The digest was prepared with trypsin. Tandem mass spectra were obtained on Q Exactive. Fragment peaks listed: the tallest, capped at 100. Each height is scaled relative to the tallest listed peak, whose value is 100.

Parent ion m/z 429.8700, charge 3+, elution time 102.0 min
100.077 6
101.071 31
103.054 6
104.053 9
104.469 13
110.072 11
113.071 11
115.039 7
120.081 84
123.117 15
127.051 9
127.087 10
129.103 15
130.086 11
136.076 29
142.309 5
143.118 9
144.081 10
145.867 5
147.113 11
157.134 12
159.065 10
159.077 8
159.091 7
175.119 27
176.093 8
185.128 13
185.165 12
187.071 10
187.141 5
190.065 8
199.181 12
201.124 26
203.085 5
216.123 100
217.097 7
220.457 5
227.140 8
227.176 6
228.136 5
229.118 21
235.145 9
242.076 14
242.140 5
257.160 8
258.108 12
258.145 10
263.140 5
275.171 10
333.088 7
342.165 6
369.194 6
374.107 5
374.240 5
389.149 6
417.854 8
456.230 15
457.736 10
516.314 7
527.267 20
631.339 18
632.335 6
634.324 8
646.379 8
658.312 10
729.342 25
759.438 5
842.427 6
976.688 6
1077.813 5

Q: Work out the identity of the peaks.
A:
104.05 M immonium
110.07 H immonium
175.12 y1
190.07 a2
333.09 b3
369.19 y3
456.23 y4
527.27 y5
658.31 y6
729.34 y7
842.43 y8

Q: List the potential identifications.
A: {"GC(cam)DLIAMASHGR": "firm"}

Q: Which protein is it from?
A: Universal stress family protein (L490_2472, A0ABR4RI98), residues 107 to 118.

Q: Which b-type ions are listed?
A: b3.